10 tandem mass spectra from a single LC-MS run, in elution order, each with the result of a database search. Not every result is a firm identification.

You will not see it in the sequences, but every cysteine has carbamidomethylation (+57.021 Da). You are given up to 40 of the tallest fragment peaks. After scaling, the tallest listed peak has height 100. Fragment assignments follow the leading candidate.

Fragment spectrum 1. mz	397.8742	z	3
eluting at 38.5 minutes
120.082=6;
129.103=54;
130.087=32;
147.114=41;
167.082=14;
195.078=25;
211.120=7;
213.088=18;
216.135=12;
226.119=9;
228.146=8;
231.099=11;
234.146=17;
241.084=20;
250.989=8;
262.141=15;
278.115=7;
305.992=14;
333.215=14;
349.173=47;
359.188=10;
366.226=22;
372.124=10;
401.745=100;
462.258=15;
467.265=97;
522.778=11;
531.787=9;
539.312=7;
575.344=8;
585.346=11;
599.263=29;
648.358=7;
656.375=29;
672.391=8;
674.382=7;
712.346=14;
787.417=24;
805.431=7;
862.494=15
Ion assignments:
ion	m/z
y1-H2O	129.10
y1-NH3	130.09
y1	147.11
int. AR	228.15
a2	231.10
b2-H2O	241.08
y2	262.14
y3	349.17
int. MAR	359.19
y6++	366.23
b3-H2O	372.12
y7++	401.75
y4	462.26
y8++	467.27
y9-H2O++	522.78
y9++	531.79
y5	575.34
b5-H2O	599.26
b6-H2O	712.35
Peptide call: EEMARLLSDK - very high

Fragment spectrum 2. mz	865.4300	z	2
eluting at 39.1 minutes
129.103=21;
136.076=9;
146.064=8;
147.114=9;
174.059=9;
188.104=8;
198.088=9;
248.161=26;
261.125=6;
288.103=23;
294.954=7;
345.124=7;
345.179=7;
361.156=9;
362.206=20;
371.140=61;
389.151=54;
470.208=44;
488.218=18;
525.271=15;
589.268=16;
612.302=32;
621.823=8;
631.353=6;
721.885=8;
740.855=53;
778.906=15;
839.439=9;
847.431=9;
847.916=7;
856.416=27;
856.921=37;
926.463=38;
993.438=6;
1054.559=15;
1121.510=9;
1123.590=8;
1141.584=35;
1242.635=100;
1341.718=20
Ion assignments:
ion	m/z
y1-H2O	129.10
Y immonium	136.08
a1	146.06
y1	147.11
b1	174.06
y2	248.16
b2	288.10
y3-NH3	345.18
a3	361.16
y3	362.21
b3-H2O	371.14
b3	389.15
b4-H2O	470.21
b4	488.22
y4	525.27
b5	589.27
y5	612.30
y11++	621.82
y13++	721.89
y14++	778.91
y7	839.44
precursor-H2O++	856.42
precursor-NH3++	856.92
y8	926.46
y9	1054.56
y10-H2O	1123.59
y10	1141.58
y11	1242.64
y12	1341.72
Peptide call: (+42.01)-MNTVTSKSNLSYNTK - very high

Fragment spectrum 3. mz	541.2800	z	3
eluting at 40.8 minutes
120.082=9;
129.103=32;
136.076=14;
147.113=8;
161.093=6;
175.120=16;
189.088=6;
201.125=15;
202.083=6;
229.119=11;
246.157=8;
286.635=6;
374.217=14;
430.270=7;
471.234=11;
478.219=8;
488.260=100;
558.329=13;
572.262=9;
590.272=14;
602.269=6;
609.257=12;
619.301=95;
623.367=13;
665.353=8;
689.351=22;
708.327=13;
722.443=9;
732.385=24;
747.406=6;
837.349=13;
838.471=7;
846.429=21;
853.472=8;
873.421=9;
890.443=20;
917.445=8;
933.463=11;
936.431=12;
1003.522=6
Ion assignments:
ion	m/z
y1-H2O	129.10
y1	147.11
Peptide call: (+43.01)-MEKKESNLETELK - low; alternatively FSEAKALGESINEAR - very low

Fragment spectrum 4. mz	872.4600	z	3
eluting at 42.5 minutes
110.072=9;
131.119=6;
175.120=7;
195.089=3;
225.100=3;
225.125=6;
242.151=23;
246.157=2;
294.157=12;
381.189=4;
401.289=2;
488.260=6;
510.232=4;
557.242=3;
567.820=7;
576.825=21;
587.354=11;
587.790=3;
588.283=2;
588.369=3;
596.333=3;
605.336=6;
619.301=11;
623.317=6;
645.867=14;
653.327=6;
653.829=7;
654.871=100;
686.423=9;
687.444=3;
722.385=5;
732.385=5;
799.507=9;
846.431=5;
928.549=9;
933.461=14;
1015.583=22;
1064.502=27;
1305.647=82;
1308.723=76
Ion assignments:
ion	m/z
y1	175.12
y2	246.16
y4	488.26
y5	619.30
y11++	653.33
y11++ M+1	653.83
y6	732.39
y7	846.43
y8	933.46
y9	1064.50
y11	1305.65
Peptide call: (+42.01)-KEKQIEQQKKIQMSNLMNQAR - high

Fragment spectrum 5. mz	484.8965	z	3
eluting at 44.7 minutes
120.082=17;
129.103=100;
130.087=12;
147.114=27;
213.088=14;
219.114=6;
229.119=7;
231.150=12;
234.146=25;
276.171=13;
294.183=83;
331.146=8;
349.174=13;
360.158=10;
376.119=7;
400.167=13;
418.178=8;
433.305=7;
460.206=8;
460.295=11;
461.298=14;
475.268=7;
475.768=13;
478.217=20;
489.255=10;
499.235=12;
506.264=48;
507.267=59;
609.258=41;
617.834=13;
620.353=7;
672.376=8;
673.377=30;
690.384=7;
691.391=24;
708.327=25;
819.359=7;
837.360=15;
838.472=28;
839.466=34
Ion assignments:
ion	m/z
y1-H2O	129.10
y1-NH3	130.09
y1	147.11
y2	234.15
b3	331.15
y3	349.17
int. EVM	360.16
int. MED	376.12
b4-H2O	400.17
b4	418.18
y4-H2O	460.21
y4	478.22
b5-H2O	499.24
y5	609.26
y6	708.33
y7-H2O	819.36
Peptide call: MAQSVVEVMEDSK - very high

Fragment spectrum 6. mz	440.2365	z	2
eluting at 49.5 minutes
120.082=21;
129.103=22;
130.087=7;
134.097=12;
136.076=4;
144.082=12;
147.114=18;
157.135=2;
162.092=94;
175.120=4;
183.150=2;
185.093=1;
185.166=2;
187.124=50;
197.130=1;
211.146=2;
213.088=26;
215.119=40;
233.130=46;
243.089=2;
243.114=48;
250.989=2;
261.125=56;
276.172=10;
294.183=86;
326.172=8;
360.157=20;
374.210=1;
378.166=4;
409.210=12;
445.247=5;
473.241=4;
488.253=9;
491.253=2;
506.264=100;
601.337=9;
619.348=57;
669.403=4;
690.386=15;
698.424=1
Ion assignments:
ion	m/z
F immonium	120.08
y1-H2O	129.10
y1-NH3	130.09
y1	147.11
a1	162.09
int. IP-CO	183.15
int. PD-CO	185.09
int. IP	211.15
int. PD	213.09
a2	233.13
b2-H2O	243.11
b2	261.13
y2-H2O	276.17
y2	294.18
int. IPD	326.17
int. PDF	360.16
b3	374.21
y3	409.21
int. IPDF	473.24
y4-H2O	488.25
y4	506.26
y5-H2O	601.34
y5	619.35
y6	690.39
Peptide call: (+42.01)-FAIPDFK - very high

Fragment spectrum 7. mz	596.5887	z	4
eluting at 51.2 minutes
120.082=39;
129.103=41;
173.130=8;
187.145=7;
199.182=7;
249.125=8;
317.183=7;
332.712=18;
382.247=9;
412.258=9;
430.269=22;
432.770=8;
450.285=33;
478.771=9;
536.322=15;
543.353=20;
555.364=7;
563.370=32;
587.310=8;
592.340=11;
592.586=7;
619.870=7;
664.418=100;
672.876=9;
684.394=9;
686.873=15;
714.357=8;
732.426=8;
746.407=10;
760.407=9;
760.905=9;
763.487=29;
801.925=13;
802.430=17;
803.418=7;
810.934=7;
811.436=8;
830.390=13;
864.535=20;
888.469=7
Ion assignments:
ion	m/z
F immonium	120.08
y1-H2O	129.10
int. FT	249.13
b3	317.18
y5++	332.71
y6++	382.25
b4-H2O	412.26
b4	430.27
y7++	432.77
y3	450.29
b5	543.35
y4	563.37
y11++	619.87
y5	664.42
y12++	684.39
b13++	686.87
y19+++	732.43
b14++	760.41
b14++ M+1	760.91
y6	763.49
b15-H2O++	801.93
b15-H2O++ M+1	802.43
b15++	810.93
b15++ M+1	811.44
y7	864.54
b8	888.47
Peptide call: STKLITEDKEGGLFTVTLFRK - very high

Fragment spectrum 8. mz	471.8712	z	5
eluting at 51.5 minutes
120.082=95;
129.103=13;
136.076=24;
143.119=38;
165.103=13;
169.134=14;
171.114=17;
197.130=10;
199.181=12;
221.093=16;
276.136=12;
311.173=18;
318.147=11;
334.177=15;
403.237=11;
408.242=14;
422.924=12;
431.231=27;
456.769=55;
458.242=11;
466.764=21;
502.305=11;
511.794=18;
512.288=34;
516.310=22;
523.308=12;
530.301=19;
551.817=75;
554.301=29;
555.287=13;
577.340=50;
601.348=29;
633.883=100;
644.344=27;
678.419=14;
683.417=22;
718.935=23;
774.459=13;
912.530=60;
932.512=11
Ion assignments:
ion	m/z
F immonium	120.08
y1-H2O	129.10
Y immonium	136.08
int. GL-CO	143.12
int. PV-CO	169.13
int. GL	171.11
int. PV	197.13
b2	221.09
int. FQ	276.14
int. PVN	311.17
b3	334.18
a4	403.24
y7++	408.24
y11+++	422.92
b4	431.23
y8++	456.77
int. PVNF	458.24
a5	502.31
y9-H2O++	511.79
b5-H2O	512.29
b5	530.30
y10++	577.34
y11++	633.88
b6	644.34
y6	678.42
y12++	683.42
y13++	718.94
y14-NH3++	774.46
y8	912.53
Peptide call: YGLPVNFQAVLLQPHKKSSTK - very high

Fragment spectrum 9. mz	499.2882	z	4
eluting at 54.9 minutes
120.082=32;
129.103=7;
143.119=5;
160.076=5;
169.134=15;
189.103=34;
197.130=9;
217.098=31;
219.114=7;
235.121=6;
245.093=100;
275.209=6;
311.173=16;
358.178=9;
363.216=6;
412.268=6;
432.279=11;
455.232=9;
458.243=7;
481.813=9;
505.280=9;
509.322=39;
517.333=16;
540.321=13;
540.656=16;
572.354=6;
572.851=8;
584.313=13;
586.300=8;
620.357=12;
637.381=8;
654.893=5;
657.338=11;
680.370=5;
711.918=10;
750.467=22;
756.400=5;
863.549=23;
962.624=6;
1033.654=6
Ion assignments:
ion	m/z
F immonium	120.08
y1-H2O	129.10
int. PV-CO	169.13
int. PV	197.13
int. PH	235.12
b2-H2O	245.09
y2	275.21
int. PVN	311.17
b3-H2O	358.18
int. PHK	363.22
y3	412.27
y7++	432.28
b4-H2O	455.23
int. PVNF	458.24
y8++	481.81
y4	509.32
y9++	517.33
y14+++	540.32
y14+++ M+1	540.66
y10-NH3++	572.85
int. PVNFQ	586.30
y5-NH3	620.36
y5	637.38
y11++	654.89
int. PVNFQA	657.34
y12++	711.92
y6	750.47
y7	863.55
y8	962.62
y9	1033.65
Peptide call: (+42.01)-YGLPVNFQAVLLQPHKK - very high

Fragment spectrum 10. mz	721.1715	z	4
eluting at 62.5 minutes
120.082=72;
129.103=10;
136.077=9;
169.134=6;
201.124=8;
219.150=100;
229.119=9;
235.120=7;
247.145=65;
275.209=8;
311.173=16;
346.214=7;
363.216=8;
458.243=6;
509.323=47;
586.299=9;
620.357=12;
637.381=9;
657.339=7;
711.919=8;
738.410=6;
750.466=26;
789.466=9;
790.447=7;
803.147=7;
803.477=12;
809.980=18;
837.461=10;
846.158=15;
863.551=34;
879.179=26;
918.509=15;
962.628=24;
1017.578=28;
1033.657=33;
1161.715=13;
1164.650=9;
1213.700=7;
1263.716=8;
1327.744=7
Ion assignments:
ion	m/z
F immonium	120.08
y1-H2O	129.10
Y immonium	136.08
int. VE-CO	201.12
a2	219.15
int. VE	229.12
int. PH	235.12
b2	247.15
y2	275.21
int. PVN	311.17
b3	346.21
int. PHK	363.22
int. PVNF	458.24
y4	509.32
int. PVNFQ	586.30
y5-NH3	620.36
y5	637.38
int. PVNFQA	657.34
y12++	711.92
y6	750.47
y21+++	803.15
y21+++ M+1	803.48
y14++	809.98
y22+++	846.16
y7	863.55
y23+++	879.18
y8	962.63
y9	1033.66
y10	1161.72
b11	1263.72
Peptide call: VFVESVLRYGLPVNFQAVLLQPHKK - very high

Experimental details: The sample under study is from Homo sapiens. Enzyme used for proteolysis: trypsin. MS/MS fragmentation: HCD.